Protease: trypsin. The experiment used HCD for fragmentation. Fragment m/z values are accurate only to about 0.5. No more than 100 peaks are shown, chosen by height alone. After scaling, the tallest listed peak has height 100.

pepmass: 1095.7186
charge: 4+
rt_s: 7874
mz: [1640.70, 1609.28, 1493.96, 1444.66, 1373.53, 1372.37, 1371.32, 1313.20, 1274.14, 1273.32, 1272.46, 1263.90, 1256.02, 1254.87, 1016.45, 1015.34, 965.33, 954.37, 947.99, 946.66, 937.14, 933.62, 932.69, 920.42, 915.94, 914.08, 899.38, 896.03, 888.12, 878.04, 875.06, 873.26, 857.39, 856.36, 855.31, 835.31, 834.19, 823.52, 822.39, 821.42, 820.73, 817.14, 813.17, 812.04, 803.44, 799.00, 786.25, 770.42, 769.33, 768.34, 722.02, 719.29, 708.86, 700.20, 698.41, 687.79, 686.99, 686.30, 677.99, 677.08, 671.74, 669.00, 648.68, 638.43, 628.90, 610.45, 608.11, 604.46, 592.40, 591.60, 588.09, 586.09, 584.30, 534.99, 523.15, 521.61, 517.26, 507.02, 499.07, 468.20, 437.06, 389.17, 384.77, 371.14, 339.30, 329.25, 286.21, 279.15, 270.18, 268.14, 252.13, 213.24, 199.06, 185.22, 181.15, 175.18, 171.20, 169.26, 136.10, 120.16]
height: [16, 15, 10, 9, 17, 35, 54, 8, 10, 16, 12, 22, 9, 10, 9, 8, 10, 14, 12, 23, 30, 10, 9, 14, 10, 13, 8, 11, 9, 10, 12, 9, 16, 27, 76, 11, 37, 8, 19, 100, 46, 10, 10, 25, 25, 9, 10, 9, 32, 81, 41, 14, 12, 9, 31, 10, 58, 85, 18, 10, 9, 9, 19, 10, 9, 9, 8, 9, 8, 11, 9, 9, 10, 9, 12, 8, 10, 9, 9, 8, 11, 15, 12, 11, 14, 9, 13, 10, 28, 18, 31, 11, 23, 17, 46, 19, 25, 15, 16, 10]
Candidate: TPSC[Carbamidomethyl]SADDYADLVFDC[Carbamidomethyl]ADSQHSTPVPTAPTSAC[Carbamidomethyl]SPSFFDR
Confidence in the match: 90%
Elemental formula: C185H271N49O69S3 | Calculated monoisotopic mass: 4378.8365 Da | Error: +2.0 ppm | Backbone bonds with an ion: 14 of 39 | Neutral mass: 4378.845 Da
Fragment ions: y12^2+ = 686.30, y6 = 768.34, y7 = 855.31, y15^2+ = 820.73, y13^2+ = 722.02, b8 = 834.19, y6 isotope = 769.33, b13^2+ = 698.41, y7 isotope = 856.36, b2 = 199.06, y1 = 175.18, y15 = 1640.70, immonium Y = 136.10, b7 = 719.29, b23^2+ = 1272.46, y6^2+ = 384.77, y3 = 437.06, b8 isotope = 835.31, y4 = 584.30, y8 = 1015.34